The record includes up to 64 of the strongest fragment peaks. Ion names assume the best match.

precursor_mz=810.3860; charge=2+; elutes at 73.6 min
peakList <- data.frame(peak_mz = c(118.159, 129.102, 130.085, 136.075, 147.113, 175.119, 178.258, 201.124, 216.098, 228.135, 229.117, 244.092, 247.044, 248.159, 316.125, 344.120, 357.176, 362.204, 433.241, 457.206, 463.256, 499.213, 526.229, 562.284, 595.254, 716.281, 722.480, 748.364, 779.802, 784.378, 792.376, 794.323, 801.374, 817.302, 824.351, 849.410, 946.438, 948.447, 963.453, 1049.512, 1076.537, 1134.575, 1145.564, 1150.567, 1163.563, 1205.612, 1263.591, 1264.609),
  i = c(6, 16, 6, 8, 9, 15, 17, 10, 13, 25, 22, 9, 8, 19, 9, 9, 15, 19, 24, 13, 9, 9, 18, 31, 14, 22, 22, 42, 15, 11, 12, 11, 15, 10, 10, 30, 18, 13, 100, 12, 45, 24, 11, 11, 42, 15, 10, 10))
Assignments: 147.113 y1 +K, 248.159 y2 +T, 362.204 y3 +N, 433.241 y4 +A, 562.284 y5 +E, 748.364 y6 +W, 849.410 y7 +T, 963.453 y8 +N, 1076.537 y9 +I, 1163.563 y10 +S, 229.117 b2 +ID, 457.206 b4 +NN, 129.102 y1-18, 130.085 y1-17, 1145.564 y10-18, 526.229 b5-18, 201.124 a2, 801.374 parent-18(2+), 216.098 int. NT, 228.135 int. IN, 316.125 int. NNS, 344.120 int. DNN
Peptide matches:
#1 IDNNSINTWEANTK	0.99
Calculated monoisotopic mass: 1618.7587 Da
Bonds covered: 11 of 13
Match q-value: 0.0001

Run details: Conditions of this sample: organism: Saccharomyces cerevisiae. Digested with trypsin. MS2 fragmentation method: HCD.